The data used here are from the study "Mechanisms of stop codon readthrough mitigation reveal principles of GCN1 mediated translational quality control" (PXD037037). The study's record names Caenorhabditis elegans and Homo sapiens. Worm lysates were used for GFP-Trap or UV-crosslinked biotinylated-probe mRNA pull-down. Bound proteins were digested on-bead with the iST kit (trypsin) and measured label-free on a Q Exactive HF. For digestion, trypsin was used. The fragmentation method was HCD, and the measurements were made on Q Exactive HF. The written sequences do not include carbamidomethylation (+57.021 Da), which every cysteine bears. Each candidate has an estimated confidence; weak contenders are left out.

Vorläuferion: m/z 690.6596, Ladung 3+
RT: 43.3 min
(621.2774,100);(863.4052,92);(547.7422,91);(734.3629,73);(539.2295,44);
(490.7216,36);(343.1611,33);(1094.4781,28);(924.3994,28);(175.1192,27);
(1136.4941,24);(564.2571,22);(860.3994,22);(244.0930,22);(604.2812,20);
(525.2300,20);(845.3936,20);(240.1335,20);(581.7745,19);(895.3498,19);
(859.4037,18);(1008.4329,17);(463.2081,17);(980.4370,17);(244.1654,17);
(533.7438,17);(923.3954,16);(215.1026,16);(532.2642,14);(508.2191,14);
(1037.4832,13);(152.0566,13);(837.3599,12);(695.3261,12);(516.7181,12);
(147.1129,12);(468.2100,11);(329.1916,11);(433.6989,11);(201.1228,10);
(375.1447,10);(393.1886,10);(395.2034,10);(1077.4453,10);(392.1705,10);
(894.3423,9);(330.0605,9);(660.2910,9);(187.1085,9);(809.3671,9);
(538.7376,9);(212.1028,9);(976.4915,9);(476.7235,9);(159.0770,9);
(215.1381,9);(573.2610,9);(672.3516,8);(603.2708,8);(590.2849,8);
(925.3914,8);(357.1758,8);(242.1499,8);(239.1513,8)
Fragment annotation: b2 at 159.0770; y1 at 175.1192; b3-H2O at 240.1335; int NIE at 357.1758; y3-NH3 at 375.1447; y3 at 392.1705; b4 at 395.2034; b8²⁺ at 433.6989; y4 at 463.2081; b9²⁺ at 490.7216; b5 at 532.2642; b10-H2O²⁺ at 538.7376; b10-NH3²⁺ at 539.2295; b10²⁺ at 547.7422; y5 at 564.2571; y6-H2O at 603.2708; b11²⁺ at 604.2812; y6 at 621.2774; b12-NH3²⁺ at 660.2910; b6 at 695.3261; y7 at 734.3629; b7 at 809.3671; y8-H2O at 845.3936; y8 at 863.4052; y9 at 976.4915; b9 at 980.4370; b10-NH3 at 1077.4453; b10 at 1094.4781
Match: TGVHHYNGNNIELGTACGR
Confidence: 99%
Modifications: only the fixed ones
Elemental formula: C85H132N30O29S
Monoisotopic mass: 2068.9497 Da
Precursor error: +3.5 ppm
Bonds covered: 15 of 18
Source protein: Large ribosomal subunit protein eL30 (rpl-30, Q9XWS4)
Organism: Caenorhabditis elegans
Residues the ladder does not order: T1-G2, V3-H4, C17-G18